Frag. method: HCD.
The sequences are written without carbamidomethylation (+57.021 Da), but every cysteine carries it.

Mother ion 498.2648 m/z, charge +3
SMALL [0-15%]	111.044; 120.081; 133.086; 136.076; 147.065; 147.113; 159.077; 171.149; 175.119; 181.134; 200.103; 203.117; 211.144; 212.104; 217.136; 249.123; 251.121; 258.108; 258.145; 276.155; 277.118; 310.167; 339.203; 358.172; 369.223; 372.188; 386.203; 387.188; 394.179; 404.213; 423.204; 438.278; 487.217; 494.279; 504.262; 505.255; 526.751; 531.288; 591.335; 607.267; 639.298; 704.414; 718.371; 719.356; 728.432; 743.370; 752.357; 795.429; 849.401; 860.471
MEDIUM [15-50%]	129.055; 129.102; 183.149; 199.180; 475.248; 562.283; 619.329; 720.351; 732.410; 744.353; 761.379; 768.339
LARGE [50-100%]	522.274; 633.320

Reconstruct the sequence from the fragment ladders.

The precursor sits at m/z 498.2648 with charge 3+, so the neutral mass is 1491.773 Da.

y fragments, read from the C-terminus, starting with one water and one proton (19.018):
y1 147.113: +128.095 = K
y2 276.155: +129.042 = E
y3 404.213: +128.058 = Q
y4 475.248: +71.035 = A
y5 562.283: +87.035 = S
y6 633.320: +71.037 = A
y7 761.379: +128.059 = Q
Taking the last y ion from MH+ leaves 731.40 = a stretch of undetermined residues

b ladder, starting at 1.007 for a proton, read from the N-terminus:
b ion 423.204: +422.197 = a stretch of undetermined residues
b ion 522.274: +99.070 = V
b ion 619.329: +97.055 = P
b ion 732.410: +113.081 = L/I
b ion 860.471: +128.061 = Q

These steps get as far as [gap 422.197]VPLQASAQEK, leaving the gaps open. Each L may be isoleucine.

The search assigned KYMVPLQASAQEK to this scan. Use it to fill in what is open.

422.197 Da is KYM, whose residues add up to 422.199.
Calculated mass 1491.776 Da; observed 1491.773 Da.

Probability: 99%
Peaks accounted for: y1-H2O (129.10), Imm-Y (136.08), y1 (147.11), AS internal (159.08), PL-CO internal (183.15), QA internal (200.10), PL internal (211.14), b3++ (212.10), QE internal (258.11), y2-H2O (258.15), y2 (276.16), b5++ (310.17), PLQ internal (339.20), QASA internal (358.17), y7-H2O++ (372.19), y3-H2O (386.20), y3-NH3 (387.19), YMV internal (394.18), y3 (404.21), b3 (423.20), y4 (475.25), a4 (494.28), b4-H2O (504.26), b4 (522.27), y5 (562.28), a5 (591.34), b5 (619.33), y6 (633.32), a6 (704.41), b6 (732.41), y7-H2O (743.37), y7-NH3 (744.35), y7 (761.38), b7 (860.47)